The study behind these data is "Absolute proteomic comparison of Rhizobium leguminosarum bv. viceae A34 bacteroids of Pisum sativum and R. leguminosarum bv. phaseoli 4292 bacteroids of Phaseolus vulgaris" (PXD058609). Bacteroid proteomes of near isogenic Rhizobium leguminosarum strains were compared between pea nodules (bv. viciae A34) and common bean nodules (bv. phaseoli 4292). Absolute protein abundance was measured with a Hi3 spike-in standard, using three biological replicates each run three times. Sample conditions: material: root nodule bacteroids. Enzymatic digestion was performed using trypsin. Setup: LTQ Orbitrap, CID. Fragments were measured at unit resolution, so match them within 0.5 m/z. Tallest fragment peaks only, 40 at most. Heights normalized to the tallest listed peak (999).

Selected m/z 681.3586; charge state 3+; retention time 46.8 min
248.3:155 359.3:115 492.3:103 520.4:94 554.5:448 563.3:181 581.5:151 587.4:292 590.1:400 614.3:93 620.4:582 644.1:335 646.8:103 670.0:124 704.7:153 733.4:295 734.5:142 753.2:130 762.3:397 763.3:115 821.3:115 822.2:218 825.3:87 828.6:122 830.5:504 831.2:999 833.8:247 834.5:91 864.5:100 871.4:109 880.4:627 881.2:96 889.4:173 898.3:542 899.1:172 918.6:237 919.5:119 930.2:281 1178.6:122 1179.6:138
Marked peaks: 248.3 [y2]; 359.3 [y3-H2O]; 492.3 [y4]; 520.4 [b5]; 563.3 [y5]; 590.1 [y11²⁺]; 620.4 [y17³⁺]; 644.1 [y18³⁺]; 704.7 [y13²⁺]; 733.4 [y7]; 734.5 [y7 iso1]; 762.3 [y14²⁺]; 830.5 [y15²⁺]; 833.8 [b16²⁺]; 864.5 [b8]; 880.4 [y16²⁺]; 898.3 [b17²⁺]; 918.6 [y9]; 919.5 [y9 iso1]; 1178.6 [y11]
Candidate sequences:
1. IAVVHDKTPYGQGLADETK | firm
PTMs: none
Calculated mass: 2041.0480 Da
Share of listed intensity explained: 57%
Cleavages seen: 13 of 18
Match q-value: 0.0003
Measured neutral mass: 2041.054 Da